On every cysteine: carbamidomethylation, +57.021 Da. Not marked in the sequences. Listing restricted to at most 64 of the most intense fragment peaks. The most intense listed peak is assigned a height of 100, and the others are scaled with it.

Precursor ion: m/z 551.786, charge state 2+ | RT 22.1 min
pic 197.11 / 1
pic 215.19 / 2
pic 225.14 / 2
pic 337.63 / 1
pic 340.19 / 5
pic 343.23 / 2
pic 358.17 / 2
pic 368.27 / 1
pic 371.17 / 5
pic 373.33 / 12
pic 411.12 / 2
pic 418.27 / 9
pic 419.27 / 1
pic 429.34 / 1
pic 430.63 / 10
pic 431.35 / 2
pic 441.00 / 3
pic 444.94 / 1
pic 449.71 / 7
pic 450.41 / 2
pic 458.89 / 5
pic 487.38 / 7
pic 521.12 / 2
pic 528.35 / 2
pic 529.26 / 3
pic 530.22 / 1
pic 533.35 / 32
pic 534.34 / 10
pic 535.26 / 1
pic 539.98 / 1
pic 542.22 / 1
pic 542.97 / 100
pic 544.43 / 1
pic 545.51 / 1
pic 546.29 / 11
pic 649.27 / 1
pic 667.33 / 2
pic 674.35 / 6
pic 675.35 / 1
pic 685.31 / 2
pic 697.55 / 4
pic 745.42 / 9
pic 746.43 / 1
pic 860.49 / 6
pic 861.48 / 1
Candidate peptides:
1. ELDAKQGRW 99%
Modifications: none
Formula: C48H75N15O15
Calculated monoisotopic mass: 1101.5567 Da
Explained intensity: 67%
Cleavages seen: 7 of 8
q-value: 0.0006
Measured neutral mass: 1101.557 Da
Order not fixed by the main ion series: G7-R8
Fragment ions: 542.97: precursor-H2O^2, 373.33: y6^2, 546.29: y4, 430.63: y7^2, 745.42: y6, 418.27: y3, 449.71: b8^2, 487.38: y8^2, 674.35: y5, 860.49: y7, 340.19: b3-H2O, 667.33: b6-H2O, 685.31: b6, 861.48: y7 13C, 746.43: y6 13C, 675.35: y5 13C, 419.27: y3 13C

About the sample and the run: Sample source (organism): Homo sapiens. Recorded for this sample: method: Orbitrap Fusion Lumos, chymotrypsin digest, CID. Proteins were digested with chymotrypsin. Fragmentation mode: CID. Expect fragment mass errors of up to 0.5 m/z.